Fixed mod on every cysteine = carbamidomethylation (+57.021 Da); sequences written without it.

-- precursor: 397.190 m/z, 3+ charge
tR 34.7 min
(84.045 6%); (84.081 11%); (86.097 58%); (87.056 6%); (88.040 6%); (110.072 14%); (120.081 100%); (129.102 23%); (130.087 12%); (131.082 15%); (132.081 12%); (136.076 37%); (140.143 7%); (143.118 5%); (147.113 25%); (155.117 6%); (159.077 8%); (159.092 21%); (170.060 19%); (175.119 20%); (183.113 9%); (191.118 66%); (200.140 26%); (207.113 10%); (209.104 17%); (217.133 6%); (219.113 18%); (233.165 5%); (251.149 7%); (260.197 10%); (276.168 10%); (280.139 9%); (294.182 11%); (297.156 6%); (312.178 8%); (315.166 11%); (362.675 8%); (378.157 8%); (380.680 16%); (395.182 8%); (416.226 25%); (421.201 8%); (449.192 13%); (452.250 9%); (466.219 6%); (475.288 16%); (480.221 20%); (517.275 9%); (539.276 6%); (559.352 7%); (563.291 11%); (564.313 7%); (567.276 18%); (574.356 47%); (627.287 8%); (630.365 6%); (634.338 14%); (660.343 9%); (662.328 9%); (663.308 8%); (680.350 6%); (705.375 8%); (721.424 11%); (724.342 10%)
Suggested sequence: WAHAPFGM[Oxidation]TR [confident]
Molecular formula: C54H76N16O13S; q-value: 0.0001; Taxon: Ectocarpus siliculosus
Labelled peaks: {"110.072": "immonium H", "120.081": "immonium F", "159.092": "immonium W", "175.119": "y1", "276.168": "y2", "280.139": "internal AHA", "362.675": "y6^2", "395.182": "b3", "416.226": "y4-CH4SO", "466.219": "b4", "480.221": "y4", "563.291": "y5-CH4SO", "627.287": "y5", "660.343": "y6-CH4SO", "724.342": "y6"}

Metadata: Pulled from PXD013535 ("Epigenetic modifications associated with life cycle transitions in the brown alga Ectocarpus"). Origin (species): Ectocarpus siliculosus. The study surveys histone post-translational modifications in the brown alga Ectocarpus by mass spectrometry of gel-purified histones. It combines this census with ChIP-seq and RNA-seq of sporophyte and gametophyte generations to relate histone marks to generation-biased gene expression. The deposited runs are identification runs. The enzyme used for digestion was trypsin. The peptide ions were fragmented by HCD; the mass spectrometer was Q Exactive HF-X.